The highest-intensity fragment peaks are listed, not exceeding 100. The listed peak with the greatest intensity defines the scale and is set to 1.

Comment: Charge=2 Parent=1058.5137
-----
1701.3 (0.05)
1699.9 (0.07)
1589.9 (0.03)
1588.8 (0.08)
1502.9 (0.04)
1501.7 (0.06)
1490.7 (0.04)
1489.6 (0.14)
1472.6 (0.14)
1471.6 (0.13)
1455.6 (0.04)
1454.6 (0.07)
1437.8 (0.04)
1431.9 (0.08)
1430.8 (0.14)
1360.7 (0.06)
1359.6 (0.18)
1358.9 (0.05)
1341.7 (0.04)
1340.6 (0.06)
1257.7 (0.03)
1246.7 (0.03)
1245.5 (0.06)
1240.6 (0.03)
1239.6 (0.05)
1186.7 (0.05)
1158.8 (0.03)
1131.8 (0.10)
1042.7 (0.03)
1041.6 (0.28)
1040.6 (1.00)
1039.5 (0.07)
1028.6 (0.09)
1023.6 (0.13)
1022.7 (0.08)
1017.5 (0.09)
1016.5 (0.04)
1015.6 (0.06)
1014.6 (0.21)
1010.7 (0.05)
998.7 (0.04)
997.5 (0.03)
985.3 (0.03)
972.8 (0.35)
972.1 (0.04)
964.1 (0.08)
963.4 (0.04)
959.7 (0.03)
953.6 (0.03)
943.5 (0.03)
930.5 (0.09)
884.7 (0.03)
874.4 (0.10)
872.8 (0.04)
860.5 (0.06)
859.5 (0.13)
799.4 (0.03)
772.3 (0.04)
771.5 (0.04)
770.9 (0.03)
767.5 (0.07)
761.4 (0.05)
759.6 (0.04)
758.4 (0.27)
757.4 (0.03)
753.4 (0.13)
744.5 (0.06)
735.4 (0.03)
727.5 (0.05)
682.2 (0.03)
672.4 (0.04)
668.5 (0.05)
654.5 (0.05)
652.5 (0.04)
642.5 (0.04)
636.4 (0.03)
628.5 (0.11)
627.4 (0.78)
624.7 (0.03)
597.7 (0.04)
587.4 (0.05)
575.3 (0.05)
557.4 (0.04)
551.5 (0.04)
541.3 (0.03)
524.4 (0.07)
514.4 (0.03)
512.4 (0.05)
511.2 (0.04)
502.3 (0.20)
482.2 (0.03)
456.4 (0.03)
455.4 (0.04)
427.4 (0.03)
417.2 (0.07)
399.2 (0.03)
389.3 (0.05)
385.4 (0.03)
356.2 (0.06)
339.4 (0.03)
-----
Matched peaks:
y3 +LER: 417.2
y5 +PI: 627.4
y6 +M: 758.4
y7 +T: 859.5
y8 +A: 930.5
y9 +S: 1017.5
y10 +N: 1131.8
y11 +N: 1245.5
y12 +N: 1359.6
y13 +A: 1430.8
y14 +A: 1501.7
y15 +S: 1588.8
y18(2+) +PEE: 972.8
b8: 757.4
b10 +NN: 985.3
b13 +NSA: 1257.7
b15 +TM: 1489.6
b13-H2O: 1239.6
b14-H2O: 1340.6
b15-H2O: 1471.6
b15-NH3: 1472.6
y5 M+1: 628.5
y7 M+1: 860.5
y11 M+1: 1246.7
y12 M+1: 1360.7
y13 M+1: 1431.9
b15 M+1: 1490.7
y14 M+1: 1502.9
y15 M+1: 1589.9
Candidate: ATPEESAANNNSATMPILER - good
Precursor error: +10.7 ppm
Bond coverage: 13 of 19
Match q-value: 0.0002

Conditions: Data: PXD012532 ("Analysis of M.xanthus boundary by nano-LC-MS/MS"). Derived from Myxococcus xanthus DK 1622. Conditions of this sample: strain: DK1622; material: colony cells from interaction zone; medium: CTT agar (1.5%); pairing: wild type with wild type (non-boundary); genotype: wild type. Peptides were produced with trypsin as the protease. Peptides were fragmented with CID and the spectra were recorded on LTQ Orbitrap Velos. Fragment masses are of low resolution, good to about 0.5 m/z.